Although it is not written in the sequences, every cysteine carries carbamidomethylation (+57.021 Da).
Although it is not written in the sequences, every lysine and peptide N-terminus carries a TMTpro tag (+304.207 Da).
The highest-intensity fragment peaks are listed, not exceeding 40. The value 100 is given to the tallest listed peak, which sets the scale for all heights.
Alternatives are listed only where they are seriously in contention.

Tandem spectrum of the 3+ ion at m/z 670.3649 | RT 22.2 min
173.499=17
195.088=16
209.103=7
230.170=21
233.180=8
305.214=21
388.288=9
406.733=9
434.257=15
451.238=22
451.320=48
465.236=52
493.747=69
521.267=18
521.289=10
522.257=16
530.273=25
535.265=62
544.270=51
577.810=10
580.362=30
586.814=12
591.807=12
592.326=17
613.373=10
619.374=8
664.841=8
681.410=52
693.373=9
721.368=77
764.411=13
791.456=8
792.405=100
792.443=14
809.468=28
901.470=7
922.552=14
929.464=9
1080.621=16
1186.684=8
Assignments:
| m/z | ion |
|---|---|
| 451.320 | y1 |
| 580.362 | y2 |
| 681.410 | y3 |
| 809.468 | y4 |
| 922.552 | y5 |
| 1080.621 | y7 |
| 434.257 | b1 |
| 521.289 | b2 |
| 592.326 | b3 |
| 721.368 | b4 |
| 792.405 | b5 |
| 929.464 | b6 |
| 465.236 | b6++ |
| 493.747 | b7++ |
| 544.270 | b8++ |
| 664.841 | b10++ |
| 791.456 | y4-H2O |
| 792.443 | y4-NH3 |
| 535.265 | b8-H2O++ |
| 591.807 | b9-H2O++ |
| 693.373 | a4 |
| 764.411 | a5 |
| 901.470 | a6 |
| 195.088 | internal HG |
| 209.103 | internal AH |
| 305.214 | tag ion |
Best hit: ESAEAHGTIQTEK [very high, 99%]
Elemental formula: C73[13C]14H143N19[15N]4O30; Error: +0.3 ppm; Explained intensity: 80%; Bond coverage: 12 of 12; Taxon: Rattus norvegicus; Order not fixed by the main ion series: none

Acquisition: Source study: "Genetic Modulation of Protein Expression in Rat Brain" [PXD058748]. Taxonomy: Rattus norvegicus. Sample details: material: whole brain. The protease used was trypsin. MS instrument: Orbitrap Fusion | fragmentation: HCD.